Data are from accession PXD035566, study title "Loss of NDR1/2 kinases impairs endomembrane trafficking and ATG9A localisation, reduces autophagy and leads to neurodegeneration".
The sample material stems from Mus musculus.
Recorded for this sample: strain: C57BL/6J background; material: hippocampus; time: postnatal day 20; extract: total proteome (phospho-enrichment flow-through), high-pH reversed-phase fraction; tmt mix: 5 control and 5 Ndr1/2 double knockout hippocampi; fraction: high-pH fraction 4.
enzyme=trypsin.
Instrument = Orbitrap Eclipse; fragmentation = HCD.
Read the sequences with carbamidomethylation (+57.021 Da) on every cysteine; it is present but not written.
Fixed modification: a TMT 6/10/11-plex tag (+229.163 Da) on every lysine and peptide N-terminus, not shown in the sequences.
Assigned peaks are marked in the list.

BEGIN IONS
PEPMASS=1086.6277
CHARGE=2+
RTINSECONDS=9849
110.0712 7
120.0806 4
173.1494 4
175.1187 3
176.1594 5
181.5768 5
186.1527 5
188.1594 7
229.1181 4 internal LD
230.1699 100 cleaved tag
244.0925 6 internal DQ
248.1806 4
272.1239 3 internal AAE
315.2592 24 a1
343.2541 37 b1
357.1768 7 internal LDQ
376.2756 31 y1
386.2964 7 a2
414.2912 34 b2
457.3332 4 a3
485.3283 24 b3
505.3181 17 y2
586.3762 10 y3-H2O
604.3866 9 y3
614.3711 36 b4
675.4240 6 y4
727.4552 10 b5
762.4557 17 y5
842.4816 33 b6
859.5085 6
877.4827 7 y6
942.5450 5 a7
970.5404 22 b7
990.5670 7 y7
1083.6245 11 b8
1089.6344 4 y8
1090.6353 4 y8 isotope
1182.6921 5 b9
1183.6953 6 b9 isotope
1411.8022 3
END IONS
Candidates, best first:
1. LAAELDQLVIDSAVEK [very strong, 99%]
Elemental formula: C91[13C]8H168N20[15N]2O31 | Precursor error: -2.1 ppm | From protein: Arf-GAP with coiled-coil, ANK repeat and PH domain-containing protein (Acap3, Q6NXL5) | Position in protein: 218-233